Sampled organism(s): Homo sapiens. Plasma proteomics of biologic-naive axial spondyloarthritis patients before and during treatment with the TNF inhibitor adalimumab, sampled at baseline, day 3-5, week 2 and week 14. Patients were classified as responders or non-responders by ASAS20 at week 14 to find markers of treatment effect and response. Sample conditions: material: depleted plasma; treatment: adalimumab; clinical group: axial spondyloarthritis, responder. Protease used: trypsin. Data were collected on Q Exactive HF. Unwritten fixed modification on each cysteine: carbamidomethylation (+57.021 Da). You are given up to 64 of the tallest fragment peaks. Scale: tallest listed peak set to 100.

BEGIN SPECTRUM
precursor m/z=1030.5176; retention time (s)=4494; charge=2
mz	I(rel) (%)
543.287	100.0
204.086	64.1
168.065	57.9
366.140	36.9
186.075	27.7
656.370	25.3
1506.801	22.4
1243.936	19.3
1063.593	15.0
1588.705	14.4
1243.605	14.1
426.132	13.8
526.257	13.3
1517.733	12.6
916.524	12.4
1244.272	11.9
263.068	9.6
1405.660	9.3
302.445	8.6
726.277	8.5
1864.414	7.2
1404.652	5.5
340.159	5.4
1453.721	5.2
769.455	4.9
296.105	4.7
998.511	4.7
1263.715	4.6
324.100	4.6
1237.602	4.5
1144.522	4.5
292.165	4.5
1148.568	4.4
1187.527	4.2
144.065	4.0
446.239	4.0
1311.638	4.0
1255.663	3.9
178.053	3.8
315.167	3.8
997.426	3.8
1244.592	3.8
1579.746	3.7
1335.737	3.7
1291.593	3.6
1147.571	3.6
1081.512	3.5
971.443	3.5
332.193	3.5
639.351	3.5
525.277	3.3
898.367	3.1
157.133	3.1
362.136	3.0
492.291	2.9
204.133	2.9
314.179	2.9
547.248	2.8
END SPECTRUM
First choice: M[+15.9949]DYKGDATVFFILPNQGK
Probability correct: 0.90
Alternatives: -
Modified residues: oxidation on M1
Formula: C94H142N22O28S
Monoisotopic mass: 2059.0085 Da
Error: +5.9 ppm
Bond coverage: 14 of 17
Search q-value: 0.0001
Protein match: Kallistatin (SERPINA4, P29622)
Location: 268-285
Species: Homo sapiens
Neutral mass: 2059.021 Da
Labelled peaks: y2 = 204.13 | y3 = 332.19 | y4 = 446.24 | y5 = 543.29 | y6 = 656.37 | y7 = 769.46 | y8 = 916.52 | y9 = 1063.59 | y11 = 1263.72 | y14 = 1506.80 | b2 = 263.07 | b3 = 426.13 | b6 = 726.28 | b8 = 898.37 | b9 = 997.43 | b12 = 1404.65 | b13 = 1517.73 | y3-NH3 = 315.17 | y5-NH3 = 526.26 | y6-NH3 = 639.35 | b3-CH4SO = 362.14 | b5-CH4SO = 547.25 | parent-CH4SO++ = 998.51 | int YK = 292.17 | int PNQ = 340.16 | b12 isotope = 1405.66